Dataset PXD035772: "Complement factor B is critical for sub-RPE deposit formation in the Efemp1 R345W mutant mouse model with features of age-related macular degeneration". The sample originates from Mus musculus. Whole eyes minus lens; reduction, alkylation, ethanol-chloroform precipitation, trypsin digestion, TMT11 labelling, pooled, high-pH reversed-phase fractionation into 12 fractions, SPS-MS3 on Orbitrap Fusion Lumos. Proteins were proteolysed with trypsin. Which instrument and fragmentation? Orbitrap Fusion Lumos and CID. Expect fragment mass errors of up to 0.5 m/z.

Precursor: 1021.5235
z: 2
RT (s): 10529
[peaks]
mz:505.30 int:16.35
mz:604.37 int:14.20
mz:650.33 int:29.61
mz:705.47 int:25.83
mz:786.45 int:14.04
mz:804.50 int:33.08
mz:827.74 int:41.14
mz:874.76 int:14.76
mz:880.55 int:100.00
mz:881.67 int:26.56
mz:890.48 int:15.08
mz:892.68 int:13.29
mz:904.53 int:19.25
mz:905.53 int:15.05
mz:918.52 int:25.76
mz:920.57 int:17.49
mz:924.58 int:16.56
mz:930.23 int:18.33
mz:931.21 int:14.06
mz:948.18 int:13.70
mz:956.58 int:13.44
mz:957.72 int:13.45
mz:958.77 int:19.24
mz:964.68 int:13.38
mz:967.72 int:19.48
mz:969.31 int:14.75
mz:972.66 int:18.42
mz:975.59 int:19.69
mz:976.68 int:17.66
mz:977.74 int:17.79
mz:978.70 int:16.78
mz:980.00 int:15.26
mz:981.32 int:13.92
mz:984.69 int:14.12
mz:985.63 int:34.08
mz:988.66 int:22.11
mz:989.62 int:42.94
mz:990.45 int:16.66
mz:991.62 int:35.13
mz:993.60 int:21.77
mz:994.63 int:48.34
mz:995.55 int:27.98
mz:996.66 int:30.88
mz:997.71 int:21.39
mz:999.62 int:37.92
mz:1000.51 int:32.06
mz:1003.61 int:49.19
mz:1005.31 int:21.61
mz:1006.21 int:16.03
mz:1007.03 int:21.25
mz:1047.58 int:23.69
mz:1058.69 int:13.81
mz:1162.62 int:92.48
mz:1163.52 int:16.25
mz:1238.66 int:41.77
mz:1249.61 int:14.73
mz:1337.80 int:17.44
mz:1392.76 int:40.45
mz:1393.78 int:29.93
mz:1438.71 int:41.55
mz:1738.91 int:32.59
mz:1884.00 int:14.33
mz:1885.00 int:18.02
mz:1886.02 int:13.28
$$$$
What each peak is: 505.30 (b2), 604.37 (b3), 705.47 (b4), 786.45 (b5-H2O), 804.50 (b5), 880.55 (y8), 881.67 (y8 iso1), 890.48 (a6), 918.52 (b6), 995.55 (y9), 1047.58 (b7), 1162.62 (b8), 1163.52 (b8 iso1), 1238.66 (y11), 1249.61 (b9), 1337.80 (y12), 1438.71 (y13), 1738.91 (y15-NH3)
ID: (tmt)-GW(diox)VTVNEDSGSITIFR, 90%
Mods: a TMT 6/10/11-plex tag on the N-terminus and dioxidation on W2
Explained intensity: 36%
Cleavages seen: 8 of 15
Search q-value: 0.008
From protein: Desmocollin-2 (Dsc2, P55292)
Protein positions: 516-531
Organism: Mus musculus
Residues the ladder does not order: G1-W2, G10-R16